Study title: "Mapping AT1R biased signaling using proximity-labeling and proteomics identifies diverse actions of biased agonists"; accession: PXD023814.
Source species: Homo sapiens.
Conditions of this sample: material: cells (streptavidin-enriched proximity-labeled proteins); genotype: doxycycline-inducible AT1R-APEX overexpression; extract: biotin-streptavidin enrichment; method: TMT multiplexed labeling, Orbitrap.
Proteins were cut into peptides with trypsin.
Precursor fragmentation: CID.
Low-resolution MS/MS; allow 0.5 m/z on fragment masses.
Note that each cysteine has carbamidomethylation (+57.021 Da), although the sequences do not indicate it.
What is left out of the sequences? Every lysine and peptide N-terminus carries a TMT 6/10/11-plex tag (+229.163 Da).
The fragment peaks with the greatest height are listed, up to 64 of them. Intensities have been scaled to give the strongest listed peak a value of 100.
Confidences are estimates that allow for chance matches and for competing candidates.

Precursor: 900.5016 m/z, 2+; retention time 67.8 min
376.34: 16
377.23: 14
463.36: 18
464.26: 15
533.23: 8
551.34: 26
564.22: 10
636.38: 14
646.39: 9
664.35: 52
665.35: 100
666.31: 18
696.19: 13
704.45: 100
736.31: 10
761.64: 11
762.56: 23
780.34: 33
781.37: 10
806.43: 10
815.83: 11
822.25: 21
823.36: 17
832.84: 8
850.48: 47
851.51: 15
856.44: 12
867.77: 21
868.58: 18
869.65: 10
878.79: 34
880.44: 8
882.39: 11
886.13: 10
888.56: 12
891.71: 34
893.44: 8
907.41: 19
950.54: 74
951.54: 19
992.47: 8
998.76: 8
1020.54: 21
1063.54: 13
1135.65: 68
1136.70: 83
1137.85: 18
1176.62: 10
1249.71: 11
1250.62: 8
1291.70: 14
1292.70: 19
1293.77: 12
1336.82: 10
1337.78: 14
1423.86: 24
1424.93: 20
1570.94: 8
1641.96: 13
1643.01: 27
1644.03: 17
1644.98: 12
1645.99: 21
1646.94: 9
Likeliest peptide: FSSLWGLDTTSK
Certainty: 99%
Elemental formula: C77[13C]8H132N16[15N]2O24
Monoisotopic mass: 1798.9871 Da
Share of listed intensity explained: 60%
Protein match: Rho guanine nucleotide exchange factor TIAM1 (TIAM1, Q13009)
Location: 693-704
Species: Homo sapiens
Precursor neutral mass: 1798.989 Da
Order not fixed by the main ion series: none
Fragment assignments:
376.34 y1
463.36 y2
564.22 y3
665.35 y4
780.34 y5
893.44 y6
950.54 y7
1136.70 y8
1249.71 y9
1336.82 y10
1423.86 y11
377.23 b1
464.26 b2
551.34 b3
664.35 b4
850.48 b5
907.41 b6
1020.54 b7
1135.65 b8
1337.78 b10
533.23 b3-H2O
646.39 b4-H2O
636.38 a4
891.71 prec-H2O^2+
666.31 y4 isotope
781.37 y5 isotope
851.51 b5 isotope
951.54 y7 isotope
1137.85 y8 isotope
1250.62 y9 isotope
1424.93 y11 isotope